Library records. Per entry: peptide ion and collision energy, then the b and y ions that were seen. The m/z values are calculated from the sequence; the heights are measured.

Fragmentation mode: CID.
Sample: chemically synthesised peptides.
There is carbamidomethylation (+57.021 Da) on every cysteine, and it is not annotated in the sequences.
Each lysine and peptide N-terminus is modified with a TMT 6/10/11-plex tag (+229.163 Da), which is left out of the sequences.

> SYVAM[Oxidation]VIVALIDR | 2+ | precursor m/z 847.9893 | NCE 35
290.146 (5) y2
317.202 (31) b1
343.713 (5) y6^2
403.230 (10) y3
480.266 (54) b2
516.314 (15) y4
523.307 (28) y9^2
558.826 (8) y10^2
579.334 (77) b3
587.351 (36) y5
650.371 (56) b4
686.420 (28) y6
689.892 (13) y12^2
797.406 (100) b5
799.504 (38) y7
896.475 (28) b6
898.572 (28) y8
1009.559 (28) b7
1045.607 (23) y9
1108.627 (26) b8
1116.645 (46) y10
1179.665 (15) b9
1215.713 (23) y11
1292.749 (13) b10
1378.776 (15) y12
1405.833 (5) b11
1520.860 (44) b12

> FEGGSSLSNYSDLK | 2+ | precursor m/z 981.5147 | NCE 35
376.276 (19) y1
377.239 (9) b1
489.360 (84) y2
506.281 (21) b2
563.303 (6) b3
604.387 (8) y3
620.324 (8) b4
628.340 (3) y9^2
671.856 (2) y10^2
691.419 (13) y4
700.367 (1) y11^2
707.356 (8) b5
728.878 (2) y12^2
794.388 (15) b6
854.482 (13) y5
907.472 (16) b7
968.525 (11) y6
994.504 (7) b8
1055.557 (28) y7
1108.547 (13) b9
1168.641 (9) y8
1255.673 (11) y9
1271.611 (14) b10
1342.705 (7) y10
1358.643 (7) b11
1399.727 (8) y11
1456.748 (36) y12
1473.670 (100) b12
1585.791 (13) y13
1586.754 (23) b13

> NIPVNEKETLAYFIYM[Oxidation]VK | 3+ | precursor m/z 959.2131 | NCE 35
344.213 (15) b1
376.276 (54) y1
457.297 (31) b2
475.344 (15) y2
622.380 (8) y3
627.385 (15) b7^2
653.418 (8) b4
691.906 (31) b8^2
742.430 (23) b9^2
747.417 (8) y10^2
767.461 (8) b5
785.443 (38) y4
798.972 (31) b10^2
811.939 (15) y11^2
834.490 (100) b11^2
896.504 (23) b6
898.527 (23) y5
916.022 (92) b12^2
989.556 (85) b13^2
990.568 (31) y12^2
1045.595 (69) y6
1055.089 (15) y13^2
1112.110 (8) y14^2
1127.630 (46) b15^2
1201.148 (15) b16^2
1208.659 (23) y7
1210.171 (38) y16^2
1250.682 (23) b17^2
1266.713 (15) y17^2
1279.696 (15) y8

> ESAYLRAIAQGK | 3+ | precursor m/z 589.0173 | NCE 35
188.642 (5) y1^2
316.700 (10) y4^2
359.213 (17) b1
376.276 (12) y1
433.297 (44) y2
446.245 (12) b2
475.269 (66) b6^2
486.811 (12) y7^2
510.787 (24) b7^2
517.282 (51) b3
543.353 (17) y8^2
561.356 (54) y3
567.329 (71) b8^2
602.848 (12) b9^2
624.885 (2) y9^2
632.393 (41) y4
660.404 (15) y10^2
666.877 (15) b10^2
680.345 (39) b4
695.388 (15) b11^2
703.919 (100) y11^2
745.477 (12) y5
793.429 (15) b5
816.514 (24) y6
949.530 (7) b6
1020.568 (12) b7